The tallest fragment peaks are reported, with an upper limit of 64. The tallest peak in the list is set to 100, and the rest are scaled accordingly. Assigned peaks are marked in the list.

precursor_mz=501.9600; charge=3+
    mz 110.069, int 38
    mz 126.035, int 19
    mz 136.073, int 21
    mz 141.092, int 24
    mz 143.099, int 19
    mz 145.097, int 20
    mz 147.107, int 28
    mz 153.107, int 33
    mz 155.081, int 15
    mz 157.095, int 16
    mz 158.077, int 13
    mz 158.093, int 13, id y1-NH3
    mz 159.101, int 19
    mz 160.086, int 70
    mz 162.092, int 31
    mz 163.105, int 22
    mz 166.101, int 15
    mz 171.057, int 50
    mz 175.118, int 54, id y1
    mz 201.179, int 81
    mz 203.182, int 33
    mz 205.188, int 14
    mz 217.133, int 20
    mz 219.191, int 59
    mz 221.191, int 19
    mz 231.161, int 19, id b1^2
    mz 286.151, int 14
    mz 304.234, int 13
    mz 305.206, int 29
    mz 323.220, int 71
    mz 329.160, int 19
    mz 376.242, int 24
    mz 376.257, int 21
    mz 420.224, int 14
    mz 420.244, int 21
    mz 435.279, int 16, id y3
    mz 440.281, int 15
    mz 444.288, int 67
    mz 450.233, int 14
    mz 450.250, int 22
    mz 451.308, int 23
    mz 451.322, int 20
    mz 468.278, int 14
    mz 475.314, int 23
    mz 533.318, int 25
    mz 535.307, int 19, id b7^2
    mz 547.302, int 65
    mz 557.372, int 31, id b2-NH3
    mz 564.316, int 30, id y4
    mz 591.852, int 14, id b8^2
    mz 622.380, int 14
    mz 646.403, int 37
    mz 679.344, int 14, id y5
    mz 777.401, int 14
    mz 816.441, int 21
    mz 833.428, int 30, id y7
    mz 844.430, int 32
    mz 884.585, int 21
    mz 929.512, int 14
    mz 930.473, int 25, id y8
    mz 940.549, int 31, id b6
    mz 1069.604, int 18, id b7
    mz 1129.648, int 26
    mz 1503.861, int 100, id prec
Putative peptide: (+304.21)-RLPGPDELFR
ID confidence: secure, 99%
Chemical formula: C61[13C]7H110N19[15N]O18
Mass error: +4.6 ppm
Intensity explained: 23%
Cleavages seen: 8 of 9
Measured neutral mass: 1502.858 Da

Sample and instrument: organism=Mus musculus. Recorded for this sample: material: cultured fibroblast cells; time: 24 h treatment; medium: DMEM with 10% fetal bovine serum; mixed in run: normal NIH-3T3 and Ras-transformed NIH-3T3 cells treated with vehicle (DMSO), geldanamycin, PU-H71 or pochoxime A. Enzyme used for proteolysis: trypsin. Note that the instrument was TripleTOF 5600.